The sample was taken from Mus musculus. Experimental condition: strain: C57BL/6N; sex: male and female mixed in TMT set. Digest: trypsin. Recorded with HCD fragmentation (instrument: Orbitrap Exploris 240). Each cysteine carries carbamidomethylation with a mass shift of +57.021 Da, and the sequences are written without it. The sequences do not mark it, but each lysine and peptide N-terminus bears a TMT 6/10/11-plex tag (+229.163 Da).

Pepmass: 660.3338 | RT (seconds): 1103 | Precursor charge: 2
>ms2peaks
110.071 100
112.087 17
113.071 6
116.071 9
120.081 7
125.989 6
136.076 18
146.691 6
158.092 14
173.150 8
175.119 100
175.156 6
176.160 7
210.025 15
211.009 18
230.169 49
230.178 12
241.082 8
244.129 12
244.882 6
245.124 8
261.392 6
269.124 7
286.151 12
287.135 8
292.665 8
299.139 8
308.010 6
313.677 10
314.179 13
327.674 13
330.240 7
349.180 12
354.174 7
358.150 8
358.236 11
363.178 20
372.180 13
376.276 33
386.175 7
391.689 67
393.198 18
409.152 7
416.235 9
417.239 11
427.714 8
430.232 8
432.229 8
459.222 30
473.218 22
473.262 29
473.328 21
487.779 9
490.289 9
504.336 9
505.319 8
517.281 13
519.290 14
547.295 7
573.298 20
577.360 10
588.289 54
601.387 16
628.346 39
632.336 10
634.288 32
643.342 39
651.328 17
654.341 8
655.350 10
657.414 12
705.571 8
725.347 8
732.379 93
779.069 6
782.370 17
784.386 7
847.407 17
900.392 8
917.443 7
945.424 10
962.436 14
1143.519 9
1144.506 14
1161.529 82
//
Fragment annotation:
  175.119 y1
  732.379 y6
  847.407 y7
  962.436 y8
  358.236 b1
  473.262 b2
  588.289 b3
  725.347 b4
  363.178 b4++
  782.370 b5
  391.689 b5++
  945.424 b6
  473.218 b6++
  158.092 y1-NH3
  245.124 y2-NH3
  354.174 b4-H2O++
  330.240 a1
  917.443 a6
  651.328 precursor-H2O++
  358.150 internal HGY
  110.071 Imm-H
  112.087 Imm-R-NH3
  136.076 Imm-Y
Best candidate: QDDHGYISR - 95%
Mods: only the fixed ones
Chemical formula: C53[13C]4H87N16[15N]O19
Precursor error: +4.7 ppm
Intensity explained: 44%
Source protein: Alpha-crystallin A chain (Cryaa, P24622)
Protein positions: 127-135
Precursor neutral mass: 1318.653 Da
Order taken from the database: I7-S8